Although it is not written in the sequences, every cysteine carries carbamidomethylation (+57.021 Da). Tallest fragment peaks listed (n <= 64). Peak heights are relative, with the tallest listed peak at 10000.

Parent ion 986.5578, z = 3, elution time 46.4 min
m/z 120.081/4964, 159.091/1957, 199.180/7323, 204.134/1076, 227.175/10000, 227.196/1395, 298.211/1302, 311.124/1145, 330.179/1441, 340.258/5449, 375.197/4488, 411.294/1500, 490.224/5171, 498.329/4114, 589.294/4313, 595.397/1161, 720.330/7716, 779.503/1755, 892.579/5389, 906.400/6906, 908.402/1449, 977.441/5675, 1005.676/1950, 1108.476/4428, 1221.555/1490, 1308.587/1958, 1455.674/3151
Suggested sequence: LILASPIALLVTLALFSLMAWMVDNGGK - confident
Modified residues: none; Formula: C139H229N31O35S2; Theoretical neutral mass: 2956.6534 Da; Precursor mass error: -0.6 ppm; Explained intensity: 93%; Bonds covered: 18 of 27; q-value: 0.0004; Protein's organism: Vibrio cholerae; Observed mass: 2956.652 Da
Annotation: F immonium 120.081; W immonium 159.091; a2 199.180; y2 204.134; b2 227.175; internal ILA 298.211; b3 340.258; y4 375.197; b4 411.294; y5 490.224; b5 498.329; y6 589.294; y7 720.330; b8 779.503; b9 892.579; y8 906.400; y9 977.441; b10 1005.676; y10 1108.476; y11 1221.555; y12 1308.587; y13 1455.674

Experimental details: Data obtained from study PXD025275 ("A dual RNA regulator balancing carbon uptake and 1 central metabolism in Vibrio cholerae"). Taxonomy: Vibrio cholerae O1 biovar El Tor str. N16961. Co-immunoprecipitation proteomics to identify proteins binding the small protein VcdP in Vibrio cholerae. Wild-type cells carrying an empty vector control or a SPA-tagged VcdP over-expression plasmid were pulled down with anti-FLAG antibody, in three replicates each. The proteins were cleaved with trypsin. Acquired on Q Exactive Plus with HCD.